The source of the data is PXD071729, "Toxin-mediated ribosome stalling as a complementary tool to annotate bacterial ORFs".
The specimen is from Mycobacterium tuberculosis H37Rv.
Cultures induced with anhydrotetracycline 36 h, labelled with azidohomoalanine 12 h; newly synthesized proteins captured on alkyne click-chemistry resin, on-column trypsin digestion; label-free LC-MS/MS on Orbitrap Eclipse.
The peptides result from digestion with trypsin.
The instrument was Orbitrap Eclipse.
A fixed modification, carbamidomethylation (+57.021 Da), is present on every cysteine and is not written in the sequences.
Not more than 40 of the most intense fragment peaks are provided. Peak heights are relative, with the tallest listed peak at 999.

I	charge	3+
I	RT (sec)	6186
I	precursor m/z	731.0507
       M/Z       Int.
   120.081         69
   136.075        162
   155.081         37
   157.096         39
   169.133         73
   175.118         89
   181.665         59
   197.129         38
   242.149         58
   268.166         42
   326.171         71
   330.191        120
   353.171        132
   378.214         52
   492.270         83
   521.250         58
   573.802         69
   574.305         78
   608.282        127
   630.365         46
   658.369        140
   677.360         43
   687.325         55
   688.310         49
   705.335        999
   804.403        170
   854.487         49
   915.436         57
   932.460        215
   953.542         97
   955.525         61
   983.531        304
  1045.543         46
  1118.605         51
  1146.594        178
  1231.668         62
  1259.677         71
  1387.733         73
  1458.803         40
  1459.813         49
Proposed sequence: FSRPGLPVEYLQVPSASMGR
Confidence: almost certain, 99%
Theoretical neutral mass: 2190.1256 Da | Intensity explained: 86% | Backbone bonds with an ion: 11 of 19 | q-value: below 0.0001 | Measured neutral mass: 2190.130 Da | Order not shown by the fragments: F1-L6, A16-G19
Annotation:
* 120.081 = Imm-F
* 136.075 = Imm-Y
* 155.081 = internal-PG
* 169.133 = internal-PV-CO
* 175.118 = y1+
* 197.129 = internal-PV
* 242.149 = internal-LQ
* 268.166 = internal-PGL
* 326.171 = internal-PVE
* 353.171 = y7++
* 378.214 = b7++
* 492.270 = b9++
* 521.250 = y5+
* 573.802 = b10++
* 574.305 = b10++ isotope
* 608.282 = y6+
* 658.369 = b6+
* 687.325 = y7-H2O+
* 688.310 = y7-NH3+
* 705.335 = y7+
* 804.403 = y8+
* 854.487 = b8+
* 915.436 = y9-NH3+
* 932.460 = y9+
* 983.531 = b9+
* 1045.543 = y10+
* 1118.605 = a10+
* 1146.594 = b10+
* 1259.677 = b11+
* 1387.733 = b12+